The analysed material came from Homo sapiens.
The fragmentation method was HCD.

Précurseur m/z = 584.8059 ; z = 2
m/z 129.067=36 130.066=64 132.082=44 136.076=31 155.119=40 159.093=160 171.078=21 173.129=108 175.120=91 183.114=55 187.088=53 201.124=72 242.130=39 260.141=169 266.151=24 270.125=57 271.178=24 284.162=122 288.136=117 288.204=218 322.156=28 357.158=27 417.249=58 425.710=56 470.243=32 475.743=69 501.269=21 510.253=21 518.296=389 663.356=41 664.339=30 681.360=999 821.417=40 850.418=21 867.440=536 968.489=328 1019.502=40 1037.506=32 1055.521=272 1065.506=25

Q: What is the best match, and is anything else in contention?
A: LSTWYTELR
Probability: 99%
Also possible: nothing close

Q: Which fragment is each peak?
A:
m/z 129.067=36 [none] 130.066=64 [none] 132.082=44 [none] 136.076=31 [Y immonium] 155.119=40 [none] 159.093=160 [W immonium] 171.078=21 [none] 173.129=108 [a2+] 175.120=91 [y1+] 183.114=55 [b2-H2O+] 187.088=53 [none] 201.124=72 [b2+] 242.130=39 [none] 260.141=169 [int(TW-CO)] 266.151=24 [none] 270.125=57 [int(TW-H2O)] 271.178=24 [y2-NH3+] 284.162=122 [b3-H2O+] 288.136=117 [int(TW)] 288.204=218 [y2+] 322.156=28 [none] 357.158=27 [none] 417.249=58 [y3+] 425.710=56 [y6-NH3++] 470.243=32 [b4-H2O+] 475.743=69 [y7-H2O++] 501.269=21 [y4-NH3+] 510.253=21 [none] 518.296=389 [y4+] 663.356=41 [y5-H2O+] 664.339=30 [y5-NH3+] 681.360=999 [y5+] 821.417=40 [none] 850.418=21 [y6-NH3+] 867.440=536 [y6+] 968.489=328 [y7+] 1019.502=40 [none] 1037.506=32 [y8-H2O+] 1055.521=272 [y8+] 1065.506=25 [none]

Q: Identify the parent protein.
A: Rab-like protein 2A (RABL2A, Q9UBK7), residues 112 to 120; number of other genes with the same peptide: 1.

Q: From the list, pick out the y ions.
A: y1, y2, y3, y4, y5, y6, y7 and y8.

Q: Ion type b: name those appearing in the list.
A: b2.

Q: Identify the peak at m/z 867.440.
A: m/z: 867.440 | Ion: y6+ | Description: the last 6 residues (WYTELR), charge 1+